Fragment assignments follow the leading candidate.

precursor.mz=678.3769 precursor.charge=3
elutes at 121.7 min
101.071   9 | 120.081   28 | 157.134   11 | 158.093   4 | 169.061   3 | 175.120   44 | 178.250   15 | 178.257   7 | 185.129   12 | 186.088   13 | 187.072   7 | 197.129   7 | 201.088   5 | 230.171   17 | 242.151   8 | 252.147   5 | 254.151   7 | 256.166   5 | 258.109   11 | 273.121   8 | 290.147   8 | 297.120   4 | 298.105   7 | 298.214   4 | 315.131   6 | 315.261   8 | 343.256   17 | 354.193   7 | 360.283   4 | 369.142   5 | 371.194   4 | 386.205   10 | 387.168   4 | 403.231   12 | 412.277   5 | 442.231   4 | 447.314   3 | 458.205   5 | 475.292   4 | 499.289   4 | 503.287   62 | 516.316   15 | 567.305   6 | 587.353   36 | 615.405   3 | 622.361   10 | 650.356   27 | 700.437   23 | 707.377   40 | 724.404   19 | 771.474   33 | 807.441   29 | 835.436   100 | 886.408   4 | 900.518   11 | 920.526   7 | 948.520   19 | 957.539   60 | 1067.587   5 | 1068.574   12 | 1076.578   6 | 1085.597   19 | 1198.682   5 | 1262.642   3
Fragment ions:
835.436  b5
503.287  b2
957.539  y9
175.120  y1
707.377  b4
587.353  y5
771.474  y7
807.441  a5
120.081  F immonium
650.356  b3
700.437  y6
1085.597  y10
948.520  b6
343.256  b1
230.171  tag ion
516.316  y4
186.088  internal GQ
185.129  internal AI
1068.574  y10-NH3
403.231  y3
258.109  internal GEA
157.134  internal AI-CO
900.518  y8
622.361  a3
386.205  y3-NH3
101.071  Q immonium
242.151  internal QL
273.121  y2-NH3
290.147  y2
315.261  a1
187.072  internal GE
920.526  a6
1076.578  b7
315.131  internal QGE
256.166  internal AIA
1198.682  y11
201.088  internal EA
1067.587  y10-H2O
475.292  a2
158.093  y1-NH3
298.214  internal IAL
499.289  y4-NH3
371.194  internal GEAI
297.120  internal QGE-H2O
169.061  internal GE-H2O
1262.642  b9
Peptide call: [TMT6plex]-IC[Carbamidomethyl]FGQLQGEAIALLDR (prob. 99%)
PTMs: a TMT 6/10/11-plex tag on the N-terminus and carbamidomethylation on C2; Formula: C87[13C]4H150N23[15N]O26S; Monoisotopic mass: 2032.0978 Da; Intensity explained: 87%; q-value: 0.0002; Protein match: 5-carboxymethyl-2-hydroxymuconate Delta-isomerase (Dhaf_3056, B8G018); Protein positions: 12-27; Organism: Desulfitobacterium hafniense; Measured neutral mass: 2032.109 Da

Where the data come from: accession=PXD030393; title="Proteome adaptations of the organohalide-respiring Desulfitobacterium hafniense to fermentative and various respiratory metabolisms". The analysed material came from Desulfitobacterium hafniense DCB-2. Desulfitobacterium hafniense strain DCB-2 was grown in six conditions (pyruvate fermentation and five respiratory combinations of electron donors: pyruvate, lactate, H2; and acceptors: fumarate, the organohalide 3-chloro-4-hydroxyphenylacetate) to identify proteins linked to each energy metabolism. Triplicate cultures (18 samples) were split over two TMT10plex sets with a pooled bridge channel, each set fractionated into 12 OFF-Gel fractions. Conditions of this sample: strain: DCB-2; material: cells; extract: OFF-Gel peptide fraction; fraction: 02. Proteins were cut into peptides with trypsin. Tandem mass spectra were obtained on Orbitrap Fusion Lumos by means of HCD fragmentation.